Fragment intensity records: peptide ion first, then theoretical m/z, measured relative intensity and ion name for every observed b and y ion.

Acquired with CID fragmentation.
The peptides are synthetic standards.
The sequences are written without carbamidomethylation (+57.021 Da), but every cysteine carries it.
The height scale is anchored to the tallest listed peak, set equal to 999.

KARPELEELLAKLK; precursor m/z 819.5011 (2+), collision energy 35
260.197 : 32 y2
356.240 : 71 b3
388.292 : 54 y3
412.735 : 6 b7++
453.293 : 6 b4
459.329 : 77 y4
472.295 : 2 y8++
477.256 : 24 b8++
533.798 : 146 b9++
572.413 : 51 y5
582.336 : 94 b5
590.340 : 153 b10++
593.358 : 7 y10++
625.859 : 359 b11++
685.497 : 104 y6
689.906 : 388 b12++
695.420 : 43 b6
719.935 : 46 y12++
746.448 : 999 b13++
755.454 : 385 y13++
814.540 : 1 y7
824.462 : 71 b7
943.582 : 12 y8
953.505 : 154 b8
1056.666 : 81 y9
1066.589 : 156 b9
1179.673 : 323 b10
1185.709 : 34 y10
1250.710 : 484 b11
1282.762 : 132 y11
1378.805 : 138 b12
1438.863 : 5 y12
1491.889 : 24 b13
1509.900 : 10 y13

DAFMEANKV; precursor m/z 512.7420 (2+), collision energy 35
187.071 : 107 b2
246.181 : 57 y2
334.140 : 313 b3
346.176 : 6 y6++
360.224 : 77 y3
419.710 : 399 y7++
431.261 : 191 y4
454.203 : 999 b8++
465.180 : 153 b4
560.304 : 280 y5
594.223 : 205 b5
665.260 : 112 b6
691.344 : 413 y6
779.303 : 134 b7
838.413 : 226 y7
907.398 : 574 b8
909.450 : 20 y8

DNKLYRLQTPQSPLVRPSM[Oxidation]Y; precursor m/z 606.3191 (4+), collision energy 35
182.081 : 71 y1
230.077 : 5 b2
236.132 : 1 b4++
264.145 : 3 b6+++
329.117 : 38 y2
335.155 : 8 y5++
344.526 : 5 b8+++
358.172 : 12 b3
378.208 : 7 b9+++
384.689 : 34 y6++
410.559 : 16 b10+++
416.149 : 25 y3
441.231 : 7 y7++
452.256 : 16 b7++
453.246 : 46 b11+++
471.256 : 22 b4
489.758 : 422 y8++
513.201 : 290 y4
514.607 : 280 b13+++
516.285 : 180 b8++
533.273 : 173 y9++
566.809 : 63 b9++
597.303 : 296 y10++
615.336 : 23 b10++
634.320 : 41 b5
637.358 : 18 b16+++
651.340 : 9 y16+++
669.302 : 215 y5
669.709 : 215 b17+++
679.365 : 317 b11++
689.035 : 44 y17+++
696.353 : 68 y12++
698.720 : 207 b18+++
722.881 : 999 b12++
731.733 : 22 y18+++
760.382 : 17 y13++
768.371 : 329 y6
771.407 : 37 b13++
790.421 : 46 b6
816.924 : 10 y14++
827.949 : 309 b14++
877.483 : 27 b15++
881.455 : 58 y7
903.505 : 6 b7
955.534 : 8 b16++
976.507 : 3 y16++
978.508 : 95 y8
1004.060 : 2 b17++
1031.563 : 20 b8
1047.576 : 5 b18++
1065.540 : 21 y9
1132.611 : 4 b9

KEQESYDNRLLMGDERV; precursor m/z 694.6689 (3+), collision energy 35
202.119 : 2 y3++
258.127 : 17 b4++
258.145 : 17 b2
274.187 : 44 y2
288.143 : 7 y5++
383.174 : 15 b6++
386.203 : 20 b3
403.230 : 479 y3
410.205 : 10 y7++
497.709 : 37 b8++
515.246 : 40 b4
518.257 : 29 y4
575.278 : 68 y5
601.819 : 603 y10++
602.278 : 423 b5
632.302 : 67 b10++
659.333 : 52 y11++
706.319 : 50 y6
740.864 : 44 y12++
754.364 : 50 b12++
765.341 : 18 b6
782.875 : 12 b13++
784.380 : 174 y13++
819.403 : 37 y7
840.388 : 999 b14++
848.902 : 154 y14++
880.368 : 327 b7
904.910 : 167 b15++
912.931 : 299 y15++
932.487 : 42 y8
977.452 : 554 y16++
982.960 : 65 b16++
994.411 : 8 b8
1088.588 : 11 y9
1150.512 : 5 b9
1202.631 : 10 y10
1263.596 : 3 b10
1317.658 : 1 y11
1376.680 : 2 b11

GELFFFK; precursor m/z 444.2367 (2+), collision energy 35
147.113 : 36 y1
187.071 : 444 b2
294.181 : 85 y2
300.155 : 228 b3
351.205 : 105 y5++
441.250 : 1 y3
447.224 : 3 b4
588.318 : 599 y4
594.292 : 46 b5
701.402 : 999 y5
741.361 : 56 b6
830.445 : 1 y6

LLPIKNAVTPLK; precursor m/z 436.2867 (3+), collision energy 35
130.602 : 3 y2++
147.113 : 3 y1
179.128 : 1 y3++
227.175 : 999 b2
229.652 : 14 y4++
260.197 : 3 y2
279.186 : 3 y5++
283.207 : 2 b5++
324.228 : 9 b3
340.229 : 4 b6++
357.250 : 19 y3
371.727 : 7 y7++
375.747 : 18 b7++
425.281 : 50 b8++
437.312 : 1 b4
458.297 : 73 y4
475.805 : 14 b9++
492.316 : 23 y9++
524.332 : 14 b10++
557.366 : 21 y5
565.407 : 4 b5
597.384 : 35 y11++
628.403 : 7 y6
679.450 : 2 b6
742.446 : 20 y7
750.487 : 7 b7
849.556 : 2 b8
870.541 : 3 y8
950.603 : 1 b9